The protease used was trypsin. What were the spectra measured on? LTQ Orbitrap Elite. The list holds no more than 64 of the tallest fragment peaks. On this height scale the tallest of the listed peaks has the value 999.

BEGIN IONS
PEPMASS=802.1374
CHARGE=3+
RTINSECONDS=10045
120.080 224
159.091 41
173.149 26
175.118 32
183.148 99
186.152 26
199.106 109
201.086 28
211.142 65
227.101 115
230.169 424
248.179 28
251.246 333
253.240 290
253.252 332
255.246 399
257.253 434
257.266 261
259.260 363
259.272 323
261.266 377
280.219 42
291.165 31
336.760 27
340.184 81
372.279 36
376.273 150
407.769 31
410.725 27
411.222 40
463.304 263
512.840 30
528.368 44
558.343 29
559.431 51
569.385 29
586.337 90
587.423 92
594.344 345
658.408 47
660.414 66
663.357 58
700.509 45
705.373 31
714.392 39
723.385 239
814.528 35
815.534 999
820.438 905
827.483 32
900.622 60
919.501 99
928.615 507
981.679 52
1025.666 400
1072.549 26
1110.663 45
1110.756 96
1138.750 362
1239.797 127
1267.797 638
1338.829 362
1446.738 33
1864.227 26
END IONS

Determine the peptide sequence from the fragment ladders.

The precursor ion (m/z 802.1374, charge 3+) has a neutral mass of 2403.390 Da.

y series, read from the C-terminus, beginning at water plus a proton (19.018):
y1 376.273: +357.255 = K(+229.16)
y2 463.304: +87.031 = S
y3 594.344: +131.040 = M
y4 723.385: +129.041 = E
y5 820.438: +97.053 = P
y6 919.501: +99.063 = V
Last y ion to whole peptide (MH+): 1484.90 = an unread stretch

b series (read from the N-terminus; start 1.007, a proton):
b1 587.423: +586.416 = K(+229.16) with the terminal +229.16
b2 700.509: +113.086 = L/I
b3 815.534: +115.025 = D
b4 928.615: +113.081 = L/I
b5 1025.666: +97.051 = P
b6 1138.750: +113.084 = L/I
b7 1267.797: +129.047 = E
b8 1338.829: +71.032 = A

b 1338.829 plus y 919.501 differs from the neutral mass plus two protons by 147.07 = F

This spectrum was matched to (tmt)-K(tmt)IDLPIEAFVPEMSK(tmt), which has a computed mass of 2403.406 Da. The mass differences alone cannot distinguish L from I.

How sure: 0.99
Assignments: y1 376.273; y2 463.304; y3 594.344; y4 723.385; y5 820.438; y5++ 410.725; y6 919.501; b1 587.423; b2 700.509; b3 815.534; b4 928.615; b5 1025.666; b6 1138.750; b7 1267.797; b8 1338.829; y4-H2O 705.373; a1 559.431; a4 900.622; a6 1110.756; a7 1239.797; internal-LP-CO 183.148; internal-PE-CO 199.106; internal-EA 201.086; internal-LP 211.142; internal-PE 227.101; internal-PIE 340.184; internal-PIEA 411.222; Imm-F 120.080; tag ion 230.169